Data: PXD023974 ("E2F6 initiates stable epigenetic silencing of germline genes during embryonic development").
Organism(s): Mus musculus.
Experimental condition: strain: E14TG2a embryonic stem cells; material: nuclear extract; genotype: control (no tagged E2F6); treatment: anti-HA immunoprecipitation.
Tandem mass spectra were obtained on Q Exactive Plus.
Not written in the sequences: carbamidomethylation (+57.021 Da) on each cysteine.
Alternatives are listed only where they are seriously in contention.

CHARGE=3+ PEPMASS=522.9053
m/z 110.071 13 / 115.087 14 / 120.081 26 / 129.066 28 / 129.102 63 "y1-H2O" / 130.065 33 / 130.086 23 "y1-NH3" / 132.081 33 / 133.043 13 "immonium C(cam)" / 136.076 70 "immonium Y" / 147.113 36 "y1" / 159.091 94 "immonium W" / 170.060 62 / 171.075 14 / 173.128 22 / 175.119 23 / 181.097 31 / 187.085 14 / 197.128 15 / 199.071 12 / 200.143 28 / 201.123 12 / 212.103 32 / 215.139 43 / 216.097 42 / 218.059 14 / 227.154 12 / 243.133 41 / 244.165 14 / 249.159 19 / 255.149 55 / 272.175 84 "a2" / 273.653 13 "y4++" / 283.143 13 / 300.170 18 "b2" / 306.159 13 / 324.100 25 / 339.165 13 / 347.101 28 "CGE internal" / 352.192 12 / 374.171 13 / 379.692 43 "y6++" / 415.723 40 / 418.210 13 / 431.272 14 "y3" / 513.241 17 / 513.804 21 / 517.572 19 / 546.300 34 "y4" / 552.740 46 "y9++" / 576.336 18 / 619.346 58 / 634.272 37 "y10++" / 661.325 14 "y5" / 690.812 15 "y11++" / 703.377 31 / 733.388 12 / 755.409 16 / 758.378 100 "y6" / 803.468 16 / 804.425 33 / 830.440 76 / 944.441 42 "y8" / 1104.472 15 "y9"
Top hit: WLYCGEPDDRQK
P(correct): 99%
Lower-ranked matches: none
Modifications: only the fixed ones
Precursor mass error: +0.5 ppm
From protein: DNA-directed RNA polymerase I subunit RPA49 (Polr1e, Q8K202)
Protein positions: 26-37
Neutral mass: 1565.694 Da
Residues whose order the peaks leave open: G5-E6, R10-Q11